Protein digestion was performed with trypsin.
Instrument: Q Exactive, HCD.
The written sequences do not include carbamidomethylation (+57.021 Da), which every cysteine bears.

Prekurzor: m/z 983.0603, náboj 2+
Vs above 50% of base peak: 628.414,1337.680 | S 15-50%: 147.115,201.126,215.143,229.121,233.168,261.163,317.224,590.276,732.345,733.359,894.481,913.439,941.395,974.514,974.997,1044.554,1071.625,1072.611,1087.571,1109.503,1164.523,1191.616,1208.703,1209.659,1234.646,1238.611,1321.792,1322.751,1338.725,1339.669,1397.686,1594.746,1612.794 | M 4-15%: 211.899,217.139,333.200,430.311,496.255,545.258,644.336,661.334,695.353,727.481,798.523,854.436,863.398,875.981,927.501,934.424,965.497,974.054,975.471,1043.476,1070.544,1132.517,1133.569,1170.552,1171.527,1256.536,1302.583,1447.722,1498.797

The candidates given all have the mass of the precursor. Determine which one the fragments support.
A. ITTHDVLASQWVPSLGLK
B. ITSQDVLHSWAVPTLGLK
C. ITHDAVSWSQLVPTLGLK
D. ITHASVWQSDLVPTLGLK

Candidate B. Matching the b and y ions to the spectrum gives 5 for A, 14 for B, 9 for C and 9 for D.

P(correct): 99%
Fragment assignments: 147.115: y1; 215.143: b2; 317.224: y3; 430.311: y4; 545.258: b5; 628.414: y6; 644.336: b6; 727.481: y7; 798.523: y8; 875.981: y16++; 894.481: b8; 974.054: precursor-H2O++; 1071.625: y10; 1208.703: y11; 1238.611: b11; 1321.792: y12; 1337.680: b12